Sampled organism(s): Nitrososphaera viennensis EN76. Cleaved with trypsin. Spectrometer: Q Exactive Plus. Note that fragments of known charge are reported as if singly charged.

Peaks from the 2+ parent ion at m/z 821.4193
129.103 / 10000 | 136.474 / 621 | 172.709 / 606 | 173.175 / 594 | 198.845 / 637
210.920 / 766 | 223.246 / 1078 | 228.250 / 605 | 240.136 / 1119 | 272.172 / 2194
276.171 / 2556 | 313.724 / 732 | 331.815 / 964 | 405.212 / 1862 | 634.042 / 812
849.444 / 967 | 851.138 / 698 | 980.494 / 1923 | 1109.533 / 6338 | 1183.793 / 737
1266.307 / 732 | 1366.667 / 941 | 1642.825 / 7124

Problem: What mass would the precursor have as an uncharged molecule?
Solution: The expression (m/z − 1.00728) × 2 evaluates to 1640.824 Da.

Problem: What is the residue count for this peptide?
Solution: A total of 13 residues.

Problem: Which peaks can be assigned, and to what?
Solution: 272.17 -> y2; 849.44 -> y7; 980.49 -> y8; 1109.53 -> y9; 1366.67 -> y11; 276.17 -> b2; 405.21 -> b3

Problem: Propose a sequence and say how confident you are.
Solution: FKEKEMSFETIPR [0.99]

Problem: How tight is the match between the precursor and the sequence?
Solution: That is an error of +0.5 ppm, since the calculated m/z is 821.4189.

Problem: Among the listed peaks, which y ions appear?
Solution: y2, y7, y8, y9 and y11.